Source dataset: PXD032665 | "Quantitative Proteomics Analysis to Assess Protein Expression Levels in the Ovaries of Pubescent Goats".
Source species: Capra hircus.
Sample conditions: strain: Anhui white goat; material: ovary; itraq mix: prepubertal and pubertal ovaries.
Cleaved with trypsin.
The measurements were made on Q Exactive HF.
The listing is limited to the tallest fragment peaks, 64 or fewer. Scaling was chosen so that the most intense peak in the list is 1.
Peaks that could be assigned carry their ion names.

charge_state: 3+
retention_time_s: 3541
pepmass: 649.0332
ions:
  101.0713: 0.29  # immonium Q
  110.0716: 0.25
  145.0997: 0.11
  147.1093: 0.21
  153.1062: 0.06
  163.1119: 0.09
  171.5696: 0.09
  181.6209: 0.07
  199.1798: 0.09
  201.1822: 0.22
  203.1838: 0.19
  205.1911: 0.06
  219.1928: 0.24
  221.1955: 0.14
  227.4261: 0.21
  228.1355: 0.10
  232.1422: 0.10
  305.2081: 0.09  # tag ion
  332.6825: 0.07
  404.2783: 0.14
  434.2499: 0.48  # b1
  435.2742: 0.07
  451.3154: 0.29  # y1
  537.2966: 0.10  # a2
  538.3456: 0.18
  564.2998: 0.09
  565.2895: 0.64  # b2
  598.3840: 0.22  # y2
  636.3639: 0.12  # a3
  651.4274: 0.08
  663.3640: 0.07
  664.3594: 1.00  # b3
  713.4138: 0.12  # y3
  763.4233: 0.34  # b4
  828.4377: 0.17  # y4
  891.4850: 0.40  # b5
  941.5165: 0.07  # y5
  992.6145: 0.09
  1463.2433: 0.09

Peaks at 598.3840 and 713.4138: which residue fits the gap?
The spacing of 115.0298 matches aspartate (D), whose residue mass is 115.0269.

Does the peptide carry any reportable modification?
Yes. Mods: an iTRAQ 8-plex tag on the N-terminus and an iTRAQ 8-plex tag on K11.

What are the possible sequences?
(itraq8)-EMVVQLLDDFK(itraq8) [0.99]

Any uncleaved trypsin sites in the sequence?
There are none.

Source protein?
non-specific serine/threonine protein kinase (SRPK1, A0A452EJJ5), residues 132 to 142; number of other genes with the same peptide: 2.

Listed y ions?
y1, y2, y3, y4 and y5.

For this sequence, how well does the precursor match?
The calculated m/z comes out at 649.0357, for an error of -3.8 ppm.